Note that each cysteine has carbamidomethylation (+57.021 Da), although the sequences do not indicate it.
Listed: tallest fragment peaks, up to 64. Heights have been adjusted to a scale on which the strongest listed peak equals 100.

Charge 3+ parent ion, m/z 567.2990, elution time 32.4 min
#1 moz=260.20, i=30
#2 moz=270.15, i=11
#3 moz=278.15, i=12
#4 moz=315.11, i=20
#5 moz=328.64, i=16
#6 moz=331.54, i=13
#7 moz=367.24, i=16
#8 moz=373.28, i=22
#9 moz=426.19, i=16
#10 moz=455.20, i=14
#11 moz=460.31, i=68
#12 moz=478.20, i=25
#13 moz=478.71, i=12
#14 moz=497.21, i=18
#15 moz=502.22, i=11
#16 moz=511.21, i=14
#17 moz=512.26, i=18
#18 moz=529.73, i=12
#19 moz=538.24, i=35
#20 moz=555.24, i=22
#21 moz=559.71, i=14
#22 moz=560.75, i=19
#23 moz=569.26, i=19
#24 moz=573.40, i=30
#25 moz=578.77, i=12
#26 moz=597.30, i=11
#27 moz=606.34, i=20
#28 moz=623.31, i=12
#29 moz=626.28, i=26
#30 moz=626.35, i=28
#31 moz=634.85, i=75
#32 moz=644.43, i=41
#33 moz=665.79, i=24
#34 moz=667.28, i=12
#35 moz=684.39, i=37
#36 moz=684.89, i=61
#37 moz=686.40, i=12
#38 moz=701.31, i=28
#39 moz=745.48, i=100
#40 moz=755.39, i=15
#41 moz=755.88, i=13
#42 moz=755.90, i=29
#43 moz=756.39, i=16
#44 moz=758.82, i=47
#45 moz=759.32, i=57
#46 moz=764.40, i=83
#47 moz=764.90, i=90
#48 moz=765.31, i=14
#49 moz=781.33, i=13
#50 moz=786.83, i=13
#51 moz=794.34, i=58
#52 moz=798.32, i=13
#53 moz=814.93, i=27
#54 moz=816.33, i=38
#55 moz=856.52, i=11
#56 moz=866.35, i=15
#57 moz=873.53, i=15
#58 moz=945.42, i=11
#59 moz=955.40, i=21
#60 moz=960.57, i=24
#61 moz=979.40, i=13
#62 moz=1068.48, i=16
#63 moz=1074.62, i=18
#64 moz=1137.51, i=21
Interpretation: ATCVGHNSQTAISILK - 0.99
PTMs: only the fixed ones | Stretches of unproven order: L15-K16
Assigned peaks:
ion	m/z
y7	745.48
y14^2 13C	764.90
y14^2	764.40
y12^2	634.85
y4	460.31
y6	644.43
y13^2	684.39
y5	573.40
y2	260.20
y12-NH3^2	626.35
y15^2	814.93
b6	626.28
b9^2	478.20
y9	960.57
b11-H2O^2	555.24
y3	373.28
b9	955.40
y11^2	606.34
b3-H2O	315.11
y10	1074.62
y14-H2O^2	755.39
y8	873.53
y14-NH3^2	755.88
y8-NH3	856.52

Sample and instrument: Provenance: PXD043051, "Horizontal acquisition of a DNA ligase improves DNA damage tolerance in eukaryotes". Organism: Adineta vaga. Sample conditions: material: whole animal soluble protein extract. The digestion used trypsin. Instrument: timsTOF Pro.